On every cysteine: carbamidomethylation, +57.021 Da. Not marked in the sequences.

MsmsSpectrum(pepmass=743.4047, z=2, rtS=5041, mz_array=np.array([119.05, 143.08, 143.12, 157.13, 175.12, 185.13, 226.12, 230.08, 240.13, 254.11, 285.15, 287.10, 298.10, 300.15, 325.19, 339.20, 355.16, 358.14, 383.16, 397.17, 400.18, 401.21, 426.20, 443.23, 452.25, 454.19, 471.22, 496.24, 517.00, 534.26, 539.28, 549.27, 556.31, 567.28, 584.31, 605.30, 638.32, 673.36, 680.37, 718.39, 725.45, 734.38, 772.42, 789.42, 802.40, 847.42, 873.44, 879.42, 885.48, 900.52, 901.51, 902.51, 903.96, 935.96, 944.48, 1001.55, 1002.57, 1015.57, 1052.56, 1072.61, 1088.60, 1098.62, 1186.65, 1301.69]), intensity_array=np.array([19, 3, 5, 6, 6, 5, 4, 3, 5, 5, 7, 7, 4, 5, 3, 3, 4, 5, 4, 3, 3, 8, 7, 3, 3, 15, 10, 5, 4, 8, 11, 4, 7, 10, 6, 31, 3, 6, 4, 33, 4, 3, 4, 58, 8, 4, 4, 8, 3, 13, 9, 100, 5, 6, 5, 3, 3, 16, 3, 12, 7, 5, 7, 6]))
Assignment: LADNGILAIANTGSR (confident, 99%)
Formula: C62H108N20O22 | Calculated mass: 1484.7947 Da | Precursor error: +0.1 ppm | Bond coverage: 10 of 14 | Organism: Mycobacterium tuberculosis | Measured neutral mass: 1484.795 Da
Fragment annotation: 175.12 = y1 | 534.26 = y5 | 605.30 = y6 | 718.39 = y7 | 789.42 = y8 | 902.51 = y9 | 1072.61 = y11 | 1186.65 = y12 | 1301.69 = y13 | 185.13 = b2 | 300.15 = b3 | 471.22 = b5 | 584.31 = b6 | 885.48 = y9-NH3 | 397.17 = b4-NH3 | 454.19 = b5-NH3 | 567.28 = b6-NH3 | 680.37 = b7-NH3 | 157.13 = a2 | 443.23 = a5 | 556.31 = a6 | 230.08 = int DN | 285.15 = int NGI | 287.10 = int DNG | 358.14 = int ADNG | 400.18 = int DNGI

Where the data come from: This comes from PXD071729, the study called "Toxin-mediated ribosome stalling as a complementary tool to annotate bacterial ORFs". Derived from Mycobacterium tuberculosis H37Rv. The sample was digested using trypsin. Instrument = Orbitrap Eclipse.